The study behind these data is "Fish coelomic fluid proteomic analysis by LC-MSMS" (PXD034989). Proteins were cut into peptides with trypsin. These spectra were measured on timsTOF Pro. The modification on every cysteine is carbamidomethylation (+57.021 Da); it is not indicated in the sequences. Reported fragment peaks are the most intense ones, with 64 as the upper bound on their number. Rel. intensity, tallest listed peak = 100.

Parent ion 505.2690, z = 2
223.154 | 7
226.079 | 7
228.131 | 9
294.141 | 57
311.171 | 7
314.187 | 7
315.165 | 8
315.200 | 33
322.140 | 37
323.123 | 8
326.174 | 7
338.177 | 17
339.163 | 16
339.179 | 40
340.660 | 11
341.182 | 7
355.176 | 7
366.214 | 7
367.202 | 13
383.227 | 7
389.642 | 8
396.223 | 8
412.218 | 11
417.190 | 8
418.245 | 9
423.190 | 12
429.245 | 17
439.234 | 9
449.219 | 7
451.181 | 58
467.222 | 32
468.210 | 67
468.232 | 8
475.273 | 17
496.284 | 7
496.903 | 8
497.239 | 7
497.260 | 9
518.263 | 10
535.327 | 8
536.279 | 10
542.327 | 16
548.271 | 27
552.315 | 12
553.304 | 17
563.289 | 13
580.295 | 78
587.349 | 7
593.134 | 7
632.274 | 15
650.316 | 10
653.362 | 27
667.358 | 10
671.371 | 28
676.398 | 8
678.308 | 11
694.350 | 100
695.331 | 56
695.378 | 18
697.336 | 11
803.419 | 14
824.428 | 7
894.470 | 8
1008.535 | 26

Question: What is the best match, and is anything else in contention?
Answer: [Gln->pyro-Glu]-QNLELNPAK
Probability correct: 99%

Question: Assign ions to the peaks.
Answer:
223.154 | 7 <none>
226.079 | 7 <b2+>
228.131 | 9 <none>
294.141 | 57 <none>
311.171 | 7 <a3+>
314.187 | 7 <none>
315.165 | 8 <none>
315.200 | 33 <y3+>
322.140 | 37 <b3-NH3+>
323.123 | 8 <none>
326.174 | 7 <none>
338.177 | 17 <none>
339.163 | 16 <b3+>
339.179 | 40 <none>
340.660 | 11 <none>
341.182 | 7 <none>
355.176 | 7 <none>
366.214 | 7 <none>
367.202 | 13 <none>
383.227 | 7 <none>
389.642 | 8 <none>
396.223 | 8 <internal-LNPA>
412.218 | 11 <y4-NH3+>
417.190 | 8 <none>
418.245 | 9 <none>
423.190 | 12 <none>
429.245 | 17 <y4+>
439.234 | 9 <none>
449.219 | 7 <none>
451.181 | 58 <b4-NH3+>
467.222 | 32 <none>
468.210 | 67 <b4+>
468.232 | 8 <none>
475.273 | 17 <none>
496.284 | 7 <none>
496.903 | 8 <none>
497.239 | 7 <none>
497.260 | 9 <none>
518.263 | 10 <none>
535.327 | 8 <none>
536.279 | 10 <none>
542.327 | 16 <y5+>
548.271 | 27 <none>
552.315 | 12 <none>
553.304 | 17 <none>
563.289 | 13 <b5-H2O+>
580.295 | 78 <none>
587.349 | 7 <none>
593.134 | 7 <none>
632.274 | 15 <none>
650.316 | 10 <none>
653.362 | 27 <y6-H2O+>
667.358 | 10 <none>
671.371 | 28 <y6+>
676.398 | 8 <none>
678.308 | 11 <b6-NH3+>
694.350 | 100 <none>
695.331 | 56 <b6+>
695.378 | 18 <none>
697.336 | 11 <none>
803.419 | 14 <none>
824.428 | 7 <none>
894.470 | 8 <none>
1008.535 | 26 <none>

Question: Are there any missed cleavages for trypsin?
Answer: None were missed.

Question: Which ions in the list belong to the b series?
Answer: b2, b3, b4 and b6.

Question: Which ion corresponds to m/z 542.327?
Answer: m/z 542.327 is y5+: the last 5 residues (LNPAK), charge 1+.

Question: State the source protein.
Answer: Complement C3-like (A0A8C1WWL9, Cyprinus carpio), residues 942 to 950; number of other genes with the same peptide: 18.